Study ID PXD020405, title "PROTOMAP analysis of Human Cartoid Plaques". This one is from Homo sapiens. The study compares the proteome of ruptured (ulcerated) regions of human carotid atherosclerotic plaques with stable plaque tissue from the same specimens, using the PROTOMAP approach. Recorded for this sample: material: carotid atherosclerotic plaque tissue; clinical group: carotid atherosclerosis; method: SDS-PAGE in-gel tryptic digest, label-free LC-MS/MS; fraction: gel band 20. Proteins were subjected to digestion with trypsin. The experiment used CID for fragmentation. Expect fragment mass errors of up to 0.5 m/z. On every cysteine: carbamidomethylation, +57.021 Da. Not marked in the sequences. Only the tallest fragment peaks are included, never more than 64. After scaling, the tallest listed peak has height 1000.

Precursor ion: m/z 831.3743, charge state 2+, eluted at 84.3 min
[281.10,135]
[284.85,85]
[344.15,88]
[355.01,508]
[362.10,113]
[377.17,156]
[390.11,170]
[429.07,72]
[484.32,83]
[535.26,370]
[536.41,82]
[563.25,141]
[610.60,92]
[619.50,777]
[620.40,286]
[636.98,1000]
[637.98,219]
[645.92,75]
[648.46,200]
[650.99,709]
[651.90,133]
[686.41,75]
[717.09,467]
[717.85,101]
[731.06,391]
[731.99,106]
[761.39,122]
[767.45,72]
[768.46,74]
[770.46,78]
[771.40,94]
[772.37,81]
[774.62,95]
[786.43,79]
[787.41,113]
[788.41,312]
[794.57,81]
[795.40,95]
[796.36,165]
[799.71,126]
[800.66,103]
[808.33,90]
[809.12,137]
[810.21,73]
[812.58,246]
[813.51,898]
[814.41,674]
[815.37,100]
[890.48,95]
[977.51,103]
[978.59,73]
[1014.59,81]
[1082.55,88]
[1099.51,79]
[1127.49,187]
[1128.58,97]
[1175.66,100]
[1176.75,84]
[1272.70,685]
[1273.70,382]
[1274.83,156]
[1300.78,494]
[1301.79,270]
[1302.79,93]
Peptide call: [+27.9949]-NSCPPTSELLGTSDR
Probability correct: 40%
Other candidates: NS[+27.9949]CPPTSELLGTSDR - 30%; NSCPPT[+27.9949]SELLGTSDR - 5%; none of these - 25%
Precursor neutral mass: 1660.734 Da
Fragment assignments for the first candidate:
y3 377.17
y5 535.26
y6 648.46
y7 761.39
y8 890.48
y9 977.51
y11 1175.66
y12 1272.70
y12++ 636.98
y13++ 717.09
b3 390.11
b10 1127.49
a3 362.10
a10 1099.51
y5 isotope 536.41
y9 isotope 978.59
b10 isotope 1128.58
y11 isotope 1176.75
y12 isotope 1273.70